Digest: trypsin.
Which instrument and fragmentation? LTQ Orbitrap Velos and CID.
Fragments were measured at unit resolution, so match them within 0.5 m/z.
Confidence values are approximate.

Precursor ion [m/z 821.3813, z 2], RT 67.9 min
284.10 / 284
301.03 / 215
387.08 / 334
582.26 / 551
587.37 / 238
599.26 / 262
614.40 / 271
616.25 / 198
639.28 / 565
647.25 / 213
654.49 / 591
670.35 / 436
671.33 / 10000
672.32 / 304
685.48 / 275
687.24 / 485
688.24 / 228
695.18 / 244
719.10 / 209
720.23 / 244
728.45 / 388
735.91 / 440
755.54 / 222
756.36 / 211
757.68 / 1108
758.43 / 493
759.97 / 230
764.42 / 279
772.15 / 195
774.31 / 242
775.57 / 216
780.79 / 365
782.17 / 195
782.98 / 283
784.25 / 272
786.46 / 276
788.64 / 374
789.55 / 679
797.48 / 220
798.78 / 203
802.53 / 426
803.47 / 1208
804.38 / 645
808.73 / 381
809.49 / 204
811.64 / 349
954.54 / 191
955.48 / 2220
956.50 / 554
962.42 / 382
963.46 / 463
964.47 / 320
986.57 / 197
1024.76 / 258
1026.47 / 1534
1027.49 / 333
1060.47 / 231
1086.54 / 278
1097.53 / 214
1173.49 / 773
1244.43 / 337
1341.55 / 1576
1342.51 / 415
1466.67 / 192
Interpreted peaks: y4 582.26 | y5 +I 695.18 | y7 +PY 955.48 | y8 +A 1026.47 | y9 +M[Oxidation] 1173.49 | y9(2+) 587.37 | y11 +PA 1341.55 | y11(2+) 671.33 | y12(2+) +N 728.45 | b2 +WN 301.03 | b5 +PAM[Oxidation] 616.25 | b6 +A 687.24 | b7 +P 784.25 | b9 +YI 1060.47 | b2-17 284.10 | b5-17 599.26 | b6 13C 688.24 | y7 13C 956.50 | y8 13C 1027.49 | y11 13C 1342.51
Candidate peptides:
1. WNPAM[Oxidation]APYIFMER [0.99]
Modifications: oxidation on M5; Theoretical neutral mass: 1640.7480 Da; Precursor mass error: +0.1 ppm; Share of listed intensity explained: 57%; Bonds covered: 8 of 12; Precursor neutral mass: 1640.748 Da; Order not shown by the fragments: P3-A4, F10-R13